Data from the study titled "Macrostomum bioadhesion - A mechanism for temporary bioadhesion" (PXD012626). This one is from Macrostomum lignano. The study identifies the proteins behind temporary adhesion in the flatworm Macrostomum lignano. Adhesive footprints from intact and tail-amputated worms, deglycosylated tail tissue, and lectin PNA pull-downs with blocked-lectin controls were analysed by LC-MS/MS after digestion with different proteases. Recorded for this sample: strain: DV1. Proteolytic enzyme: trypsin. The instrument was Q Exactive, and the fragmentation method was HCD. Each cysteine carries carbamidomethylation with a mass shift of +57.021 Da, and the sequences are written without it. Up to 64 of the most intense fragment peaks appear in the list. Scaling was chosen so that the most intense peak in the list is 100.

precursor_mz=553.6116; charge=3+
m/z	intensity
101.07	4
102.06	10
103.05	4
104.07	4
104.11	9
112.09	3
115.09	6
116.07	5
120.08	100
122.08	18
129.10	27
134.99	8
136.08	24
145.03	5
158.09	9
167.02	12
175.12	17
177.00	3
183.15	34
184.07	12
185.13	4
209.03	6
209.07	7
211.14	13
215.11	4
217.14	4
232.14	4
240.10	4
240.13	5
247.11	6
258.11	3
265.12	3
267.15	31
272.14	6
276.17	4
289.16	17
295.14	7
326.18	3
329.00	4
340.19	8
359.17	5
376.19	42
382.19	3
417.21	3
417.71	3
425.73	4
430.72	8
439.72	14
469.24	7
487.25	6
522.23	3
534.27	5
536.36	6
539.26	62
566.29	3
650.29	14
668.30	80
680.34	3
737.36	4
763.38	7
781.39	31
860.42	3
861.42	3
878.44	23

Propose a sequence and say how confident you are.
FFKEQTPIEYSGGR - 0.99

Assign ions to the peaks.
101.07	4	immonium Q
102.06	10	immonium E
103.05	4	unknown
104.07	4	unknown
104.11	9	unknown
112.09	3	immonium R-NH3
115.09	6	unknown
116.07	5	unknown
120.08	100	immonium F
122.08	18	unknown
129.10	27	unknown
134.99	8	unknown
136.08	24	immonium Y
145.03	5	unknown
158.09	9	y1-NH3
167.02	12	unknown
175.12	17	y1
177.00	3	unknown
183.15	34	internal PI-CO
184.07	12	unknown
185.13	4	unknown
209.03	6	unknown
209.07	7	unknown
211.14	13	internal PI
215.11	4	y2-NH3
217.14	4	unknown
232.14	4	y2
240.10	4	internal EQ-H2O
240.13	5	unknown
247.11	6	unknown
258.11	3	internal EQ
265.12	3	unknown
267.15	31	a2
272.14	6	y3-NH3
276.17	4	internal FK
289.16	17	y3
295.14	7	b2
326.18	3	unknown
329.00	4	unknown
340.19	8	internal PIE
359.17	5	y4-NH3
376.19	42	y4
382.19	3	b6-H2O^2
417.21	3	unknown
417.71	3	unknown
425.73	4	unknown
430.72	8	b7-H2O^2
439.72	14	b7^2
469.24	7	unknown
487.25	6	internal KEQT
522.23	3	y5-NH3
534.27	5	b4-H2O
536.36	6	unknown
539.26	62	y5
566.29	3	unknown
650.29	14	y6-H2O
668.30	80	y6
680.34	3	b5
737.36	4	unknown
763.38	7	b6-H2O
781.39	31	b6
860.42	3	unknown
861.42	3	b7-NH3
878.44	23	b7

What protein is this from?
Protein disulfide-isomerase (A0A1I8HRX2), residues 106 to 119; number of other genes with the same peptide: 1.

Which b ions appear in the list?
b2, b5, b6 and b7.

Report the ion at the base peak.
The peak at m/z 120.08 belongs to immonium F, i.e. the immonium ion of phenylalanine.